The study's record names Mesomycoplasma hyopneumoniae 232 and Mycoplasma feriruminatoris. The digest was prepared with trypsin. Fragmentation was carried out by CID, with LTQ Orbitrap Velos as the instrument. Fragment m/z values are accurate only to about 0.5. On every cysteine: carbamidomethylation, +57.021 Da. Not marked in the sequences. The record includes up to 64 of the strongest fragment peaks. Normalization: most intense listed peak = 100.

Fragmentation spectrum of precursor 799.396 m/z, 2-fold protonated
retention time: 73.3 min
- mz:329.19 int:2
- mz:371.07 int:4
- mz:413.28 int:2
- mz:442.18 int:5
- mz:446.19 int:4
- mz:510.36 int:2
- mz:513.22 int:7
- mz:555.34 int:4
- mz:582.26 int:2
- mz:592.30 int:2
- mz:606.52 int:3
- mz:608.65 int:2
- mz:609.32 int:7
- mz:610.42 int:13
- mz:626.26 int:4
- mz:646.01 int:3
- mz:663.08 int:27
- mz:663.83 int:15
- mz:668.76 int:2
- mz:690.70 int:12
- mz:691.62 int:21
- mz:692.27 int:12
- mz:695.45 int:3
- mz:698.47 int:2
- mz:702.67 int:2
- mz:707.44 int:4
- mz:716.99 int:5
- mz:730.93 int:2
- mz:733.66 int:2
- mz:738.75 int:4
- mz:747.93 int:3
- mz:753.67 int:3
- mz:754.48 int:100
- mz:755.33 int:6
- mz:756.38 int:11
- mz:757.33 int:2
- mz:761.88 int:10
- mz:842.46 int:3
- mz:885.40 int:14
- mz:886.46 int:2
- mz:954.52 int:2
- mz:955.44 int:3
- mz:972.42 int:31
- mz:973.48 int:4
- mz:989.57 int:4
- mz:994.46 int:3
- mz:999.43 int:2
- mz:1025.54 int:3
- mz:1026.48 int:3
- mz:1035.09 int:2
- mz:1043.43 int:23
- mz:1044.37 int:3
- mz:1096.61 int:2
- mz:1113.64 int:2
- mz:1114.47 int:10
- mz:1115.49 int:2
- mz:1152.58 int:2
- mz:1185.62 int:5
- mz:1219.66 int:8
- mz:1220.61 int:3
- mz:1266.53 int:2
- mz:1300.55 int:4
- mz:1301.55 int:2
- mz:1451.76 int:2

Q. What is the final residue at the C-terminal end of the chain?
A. Lysine (K)

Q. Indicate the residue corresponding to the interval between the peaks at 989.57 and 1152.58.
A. The peaks are 163.01 apart, matching tyrosine (Y) with residue mass 163.06.

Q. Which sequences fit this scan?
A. IAIDAAASEFYNGQK (near certain)

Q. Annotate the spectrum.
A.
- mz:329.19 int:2 n/a
- mz:371.07 int:4 n/a
- mz:413.28 int:2 n/a
- mz:442.18 int:5 n/a
- mz:446.19 int:4 y4
- mz:510.36 int:2 n/a
- mz:513.22 int:7 y9-H2O 2+
- mz:555.34 int:4 b6
- mz:582.26 int:2 n/a
- mz:592.30 int:2 y5-NH3
- mz:606.52 int:3 n/a
- mz:608.65 int:2 n/a
- mz:609.32 int:7 y5
- mz:610.42 int:13 n/a
- mz:626.26 int:4 b7
- mz:646.01 int:3 n/a
- mz:663.08 int:27 n/a
- mz:663.83 int:15 n/a
- mz:668.76 int:2 n/a
- mz:690.70 int:12 n/a
- mz:691.62 int:21 n/a
- mz:692.27 int:12 n/a
- mz:695.45 int:3 b8-H2O
- mz:698.47 int:2 n/a
- mz:702.67 int:2 n/a
- mz:707.44 int:4 y13 2+
- mz:716.99 int:5 n/a
- mz:730.93 int:2 n/a
- mz:733.66 int:2 n/a
- mz:738.75 int:4 n/a
- mz:747.93 int:3 n/a
- mz:753.67 int:3 n/a
- mz:754.48 int:100 n/a
- mz:755.33 int:6 n/a
- mz:756.38 int:11 y6
- mz:757.33 int:2 y6 M+1
- mz:761.88 int:10 n/a
- mz:842.46 int:3 b9
- mz:885.40 int:14 y7
- mz:886.46 int:2 y7 M+1
- mz:954.52 int:2 y8-H2O
- mz:955.44 int:3 y8-NH3
- mz:972.42 int:31 y8
- mz:973.48 int:4 y8 M+1
- mz:989.57 int:4 b10
- mz:994.46 int:3 n/a
- mz:999.43 int:2 n/a
- mz:1025.54 int:3 y9-H2O
- mz:1026.48 int:3 n/a
- mz:1035.09 int:2 n/a
- mz:1043.43 int:23 y9
- mz:1044.37 int:3 y9 M+1
- mz:1096.61 int:2 y10-H2O
- mz:1113.64 int:2 n/a
- mz:1114.47 int:10 y10
- mz:1115.49 int:2 y10 M+1
- mz:1152.58 int:2 b11
- mz:1185.62 int:5 y11
- mz:1219.66 int:8 n/a
- mz:1220.61 int:3 n/a
- mz:1266.53 int:2 b12
- mz:1300.55 int:4 y12
- mz:1301.55 int:2 y12 M+1
- mz:1451.76 int:2 n/a

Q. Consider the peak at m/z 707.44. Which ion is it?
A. Peak at m/z 707.44, assigned y13 2+: the last 13 residues (IDAAASEFYNGQK), charge 2+.